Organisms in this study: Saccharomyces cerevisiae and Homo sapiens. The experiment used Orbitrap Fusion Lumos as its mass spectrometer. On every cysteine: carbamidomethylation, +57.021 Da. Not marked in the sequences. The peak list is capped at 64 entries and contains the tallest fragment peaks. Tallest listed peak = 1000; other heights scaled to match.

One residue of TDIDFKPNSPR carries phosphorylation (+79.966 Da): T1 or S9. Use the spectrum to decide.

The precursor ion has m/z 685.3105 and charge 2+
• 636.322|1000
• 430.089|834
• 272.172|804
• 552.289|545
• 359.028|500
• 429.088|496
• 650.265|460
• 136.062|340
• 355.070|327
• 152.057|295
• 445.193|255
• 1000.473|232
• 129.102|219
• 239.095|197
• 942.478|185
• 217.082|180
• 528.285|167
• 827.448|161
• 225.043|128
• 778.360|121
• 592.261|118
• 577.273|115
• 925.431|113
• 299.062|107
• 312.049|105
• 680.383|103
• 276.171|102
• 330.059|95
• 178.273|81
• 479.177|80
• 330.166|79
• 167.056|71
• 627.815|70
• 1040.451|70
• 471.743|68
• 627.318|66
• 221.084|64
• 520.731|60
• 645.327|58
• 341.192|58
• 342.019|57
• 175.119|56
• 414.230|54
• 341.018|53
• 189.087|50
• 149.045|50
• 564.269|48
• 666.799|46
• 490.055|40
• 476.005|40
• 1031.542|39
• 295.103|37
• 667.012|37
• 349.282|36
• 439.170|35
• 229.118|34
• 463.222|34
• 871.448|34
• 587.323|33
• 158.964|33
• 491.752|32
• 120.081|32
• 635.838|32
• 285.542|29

b2 at 217.082, b4 at 445.193 and y5 at 650.265 can be matched with the modification on S9, but not with it on T1. The answer is S9, corresponding to TDIDFKPNS(+79.97)PR.

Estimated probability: 99%
Fragment assignments: {"120.081": "imm(F)", "175.119": "y1", "189.087": "a2", "217.082": "b2", "229.118": "internal-DI", "272.172": "y2", "276.171": "internal-FK", "330.166": "b3", "341.192": "y3-H3PO4", "414.230": "y7-H3PO4^2+", "439.170": "y3", "445.193": "b4", "463.222": "y7^2+", "471.743": "y8-H3PO4^2+", "520.731": "y8^2+", "528.285": "y9-H3PO4^2+", "552.289": "y5-H3PO4", "564.269": "a5", "577.273": "y9^2+", "592.261": "b5", "636.322": "precursor-H3PO4^2+", "650.265": "y5", "680.383": "y6-H3PO4", "778.360": "y6", "827.448": "y7-H3PO4", "925.431": "y7", "942.478": "y8-H3PO4", "1000.473": "b9-H3PO4", "1040.451": "y8"}